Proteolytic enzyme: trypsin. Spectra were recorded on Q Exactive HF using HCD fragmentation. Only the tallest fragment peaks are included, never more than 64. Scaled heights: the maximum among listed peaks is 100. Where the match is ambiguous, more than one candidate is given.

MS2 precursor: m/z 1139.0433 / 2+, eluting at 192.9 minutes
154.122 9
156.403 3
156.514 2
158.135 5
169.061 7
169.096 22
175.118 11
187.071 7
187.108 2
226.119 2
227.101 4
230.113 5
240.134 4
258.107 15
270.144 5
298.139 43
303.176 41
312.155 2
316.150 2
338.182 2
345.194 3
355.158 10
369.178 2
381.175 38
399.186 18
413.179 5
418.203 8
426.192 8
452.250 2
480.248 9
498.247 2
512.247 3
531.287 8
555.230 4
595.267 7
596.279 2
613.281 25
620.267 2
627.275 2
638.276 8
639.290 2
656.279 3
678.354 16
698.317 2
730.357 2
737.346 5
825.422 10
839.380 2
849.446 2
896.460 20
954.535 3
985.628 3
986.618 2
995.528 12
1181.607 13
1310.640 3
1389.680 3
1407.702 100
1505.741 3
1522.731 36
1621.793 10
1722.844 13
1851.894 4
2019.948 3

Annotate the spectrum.
169.061 b2-H2O | 169.096 internal-AP | 175.118 y1 | 187.071 b2 | 226.119 internal-GAP | 227.101 internal-PE | 230.113 a3 | 240.134 internal-APA | 258.107 b3 | 298.139 internal-PAE | 303.176 y3 | 312.155 internal-VDP | 316.150 internal-TVD | 355.158 b4 | 369.178 internal-APAE | 399.186 internal-PAET | 413.179 internal-PEW | 418.203 y4 | 426.192 b5 | 512.247 internal-PEWV | 531.287 y5 | 613.281 internal-PAETVD | 638.276 b7-H2O | 656.279 b7 | 678.354 y6 | 730.357 internal-PEWVAF | 737.346 b8-H2O | 825.422 y7 | 896.460 y8 | 995.528 y9 | 1181.607 y10 | 1310.640 y11 | 1389.680 y12-H2O | 1407.702 y12 | 1522.731 y13 | 1621.793 y14 | 1722.844 y15 | 1851.894 y16

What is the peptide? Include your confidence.
[+42.0106]-SGAPAETVDPEWVAFFIDGAR
Probability: 0.99

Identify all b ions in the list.
b2, b3, b4, b5 and b7.